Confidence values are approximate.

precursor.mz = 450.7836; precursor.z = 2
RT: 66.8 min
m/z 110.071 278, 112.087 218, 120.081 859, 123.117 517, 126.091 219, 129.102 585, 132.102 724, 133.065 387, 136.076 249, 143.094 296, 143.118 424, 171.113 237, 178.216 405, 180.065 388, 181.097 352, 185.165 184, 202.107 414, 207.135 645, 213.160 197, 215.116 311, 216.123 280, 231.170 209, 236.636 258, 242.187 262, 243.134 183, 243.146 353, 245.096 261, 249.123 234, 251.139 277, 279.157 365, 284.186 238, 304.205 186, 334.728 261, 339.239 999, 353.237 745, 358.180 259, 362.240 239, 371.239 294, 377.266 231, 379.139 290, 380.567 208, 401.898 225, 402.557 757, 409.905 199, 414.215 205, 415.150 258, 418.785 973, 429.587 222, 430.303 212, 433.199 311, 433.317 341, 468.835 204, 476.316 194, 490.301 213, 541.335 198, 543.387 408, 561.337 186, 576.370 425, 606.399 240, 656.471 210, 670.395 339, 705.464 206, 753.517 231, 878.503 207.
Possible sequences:
1. M(+15.99)PLLKAVL | fair, 80%
2. M(+15.99)PILKAVL | speculative, 10%
Precursor neutral mass: 899.553 Da
Interpreted peaks for the leading candidate:
y1+: 132.102
b2-CH4SO+: 181.097
y2-H2O+: 213.160
y2+: 231.170
b2+: 245.096
b3+: 358.180
y7++: 377.266
prec-CH4SO++: 418.785
y4+: 430.303
y5+: 543.387
b6-CH4SO+: 606.399
y6+: 656.471
b6+: 670.395
b7-CH4SO+: 705.464
y7+: 753.517

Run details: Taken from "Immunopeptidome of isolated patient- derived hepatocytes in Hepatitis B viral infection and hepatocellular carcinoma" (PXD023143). Source species: Homo sapiens. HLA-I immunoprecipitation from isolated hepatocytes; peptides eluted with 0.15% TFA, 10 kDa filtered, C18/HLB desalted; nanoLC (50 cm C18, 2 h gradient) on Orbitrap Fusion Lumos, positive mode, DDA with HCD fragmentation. Recorded for this sample: extract: HLA-I bound peptides (immunoprecipitation). No protease was used to prepare these peptides. How were the spectra acquired? On Orbitrap Fusion Lumos, using HCD.